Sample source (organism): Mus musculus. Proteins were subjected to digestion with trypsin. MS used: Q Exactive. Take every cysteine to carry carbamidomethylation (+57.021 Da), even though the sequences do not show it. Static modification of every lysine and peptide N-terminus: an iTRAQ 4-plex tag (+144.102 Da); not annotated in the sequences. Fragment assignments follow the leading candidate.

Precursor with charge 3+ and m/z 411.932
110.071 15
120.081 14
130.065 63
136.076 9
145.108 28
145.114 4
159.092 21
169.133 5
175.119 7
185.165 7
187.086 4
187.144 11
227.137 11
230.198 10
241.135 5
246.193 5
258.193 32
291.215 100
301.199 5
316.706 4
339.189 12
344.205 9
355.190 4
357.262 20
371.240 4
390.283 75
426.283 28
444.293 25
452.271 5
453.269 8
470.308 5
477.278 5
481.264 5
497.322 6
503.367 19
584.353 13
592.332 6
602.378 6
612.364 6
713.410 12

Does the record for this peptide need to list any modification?
No, there is none to report.

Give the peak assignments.
145.11 [intact tag], 159.09 [imm. W], 230.20 [a_1], 258.19 [b_1], 291.22 [y_1], 357.26 [b_2], 390.28 [y_2], 426.28 [b_3-H2O], 444.29 [b_3], 503.37 [y_3], 612.36 [b_4-H2O], 713.41 [b_5-H2O]

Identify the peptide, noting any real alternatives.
{"IVSWTLVK": "99%"}

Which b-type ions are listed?
b1, b2 and b3.